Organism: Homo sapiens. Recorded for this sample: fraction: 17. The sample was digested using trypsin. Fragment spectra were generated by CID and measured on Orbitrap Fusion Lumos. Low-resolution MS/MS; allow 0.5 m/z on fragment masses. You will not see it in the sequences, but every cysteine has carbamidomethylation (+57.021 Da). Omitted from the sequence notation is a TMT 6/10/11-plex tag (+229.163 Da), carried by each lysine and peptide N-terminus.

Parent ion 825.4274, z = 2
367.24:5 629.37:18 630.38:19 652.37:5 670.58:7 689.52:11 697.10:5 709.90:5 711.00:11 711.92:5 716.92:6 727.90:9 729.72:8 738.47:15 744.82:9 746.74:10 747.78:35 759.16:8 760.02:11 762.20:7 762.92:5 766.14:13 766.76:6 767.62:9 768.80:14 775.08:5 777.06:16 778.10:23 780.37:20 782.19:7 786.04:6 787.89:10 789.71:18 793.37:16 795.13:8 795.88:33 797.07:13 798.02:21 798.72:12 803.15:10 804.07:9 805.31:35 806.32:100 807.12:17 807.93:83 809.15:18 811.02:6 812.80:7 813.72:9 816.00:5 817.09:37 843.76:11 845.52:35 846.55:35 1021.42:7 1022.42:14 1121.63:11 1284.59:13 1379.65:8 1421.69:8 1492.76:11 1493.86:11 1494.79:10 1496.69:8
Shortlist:
  HYCDSEKPR | 0.90
Modified residues: only the fixed ones
Chemical formula: C65[13C]8H114N18[15N]2O21S
Calculated monoisotopic mass: 1648.8397 Da
Matched intensity: 12%
Bonds covered: 4 of 8
Source protein: Testin (TES, Q9UGI8)
Location: 292-300
Residues the ladder does not order: Y2-D4, S5-E6, K7-P8
Assignments:
- y3, 629.37
- y5, 845.52
- b1, 367.24
- b4, 805.31
- b6, 1021.42
- b8++, 738.47